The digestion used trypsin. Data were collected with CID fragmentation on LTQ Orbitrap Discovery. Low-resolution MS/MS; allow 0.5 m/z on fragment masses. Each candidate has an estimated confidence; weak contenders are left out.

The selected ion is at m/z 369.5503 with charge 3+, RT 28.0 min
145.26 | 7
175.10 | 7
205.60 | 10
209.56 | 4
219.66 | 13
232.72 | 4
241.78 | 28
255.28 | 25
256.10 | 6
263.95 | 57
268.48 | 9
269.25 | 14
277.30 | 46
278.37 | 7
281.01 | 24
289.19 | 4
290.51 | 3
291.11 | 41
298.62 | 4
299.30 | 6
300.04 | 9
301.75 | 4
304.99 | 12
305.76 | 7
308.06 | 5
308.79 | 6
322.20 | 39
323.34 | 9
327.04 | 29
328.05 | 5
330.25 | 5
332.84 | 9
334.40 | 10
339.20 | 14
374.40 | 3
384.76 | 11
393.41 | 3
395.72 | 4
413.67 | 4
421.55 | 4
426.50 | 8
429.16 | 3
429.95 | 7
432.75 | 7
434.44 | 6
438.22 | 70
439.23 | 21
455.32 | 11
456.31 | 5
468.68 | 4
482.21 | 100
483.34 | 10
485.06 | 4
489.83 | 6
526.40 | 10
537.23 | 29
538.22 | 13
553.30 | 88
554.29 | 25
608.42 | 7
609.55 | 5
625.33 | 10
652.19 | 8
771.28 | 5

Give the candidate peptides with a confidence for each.
KRAVVAC[+57.0215]FR
Estimated probability: 99%

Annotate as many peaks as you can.
  175.10 y1
  241.78 y3^2
  277.30 y4^2
  322.20 y2
  327.04 y8^3 or y5^2
  339.20 b3-17
  393.41 b7^2
  455.32 b4
  482.21 y3
  483.34 y3 iso1
  489.83 y8^2
  553.30 y4
  608.42 b6-17
  625.33 b6

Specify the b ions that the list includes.
b4, b6 and b7.

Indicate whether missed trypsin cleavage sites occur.
2, C-terminal to K1 and R2.